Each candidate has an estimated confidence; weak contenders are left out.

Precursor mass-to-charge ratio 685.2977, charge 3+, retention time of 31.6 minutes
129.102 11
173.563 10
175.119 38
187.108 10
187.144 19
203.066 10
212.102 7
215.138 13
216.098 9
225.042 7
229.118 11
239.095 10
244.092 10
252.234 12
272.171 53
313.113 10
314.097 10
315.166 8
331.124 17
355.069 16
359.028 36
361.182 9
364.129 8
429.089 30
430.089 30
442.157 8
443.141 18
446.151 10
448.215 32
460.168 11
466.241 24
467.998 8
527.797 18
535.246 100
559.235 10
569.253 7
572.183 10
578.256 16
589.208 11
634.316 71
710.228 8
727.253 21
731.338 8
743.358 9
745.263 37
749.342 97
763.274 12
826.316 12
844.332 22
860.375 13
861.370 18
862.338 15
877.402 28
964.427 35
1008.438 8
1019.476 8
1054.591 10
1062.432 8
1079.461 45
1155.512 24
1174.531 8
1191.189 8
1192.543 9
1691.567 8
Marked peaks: y1 175.119, y3 361.182, y4 448.215, y5 535.246, y6 634.316, y7 749.342, y8 877.402, y9 964.427, y10 1079.461, y11 1192.543, b4 460.168, b5 589.208, b7 763.274, b8 862.338, y4-NH3++ 216.098, y7-H2O 731.338, y8-NH3 860.375, y10-NH3 1062.432, y11-H2O 1174.531, b2-H2O 212.102, b4-H2O 442.157, b4-NH3 443.141, b5-NH3 572.183, b7-H2O 745.263, b8-H2O 844.332, internal SV 187.108, internal DS 203.066, internal LD 229.118, internal QD 244.092, internal DSQ-H2O 313.113, internal DSQ 331.124, internal DSQD 446.151
Assignment: QTDDESSVLDSQDVSSADR [confident]
Modified residues: none | Elemental formula: C79H128N24O40 | Monoisotopic mass: 2052.8720 Da | Matched intensity: 60% | Bond coverage: 13 of 18 | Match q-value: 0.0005

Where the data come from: The digesting enzyme was trypsin. Note that the instrument was Orbitrap Fusion.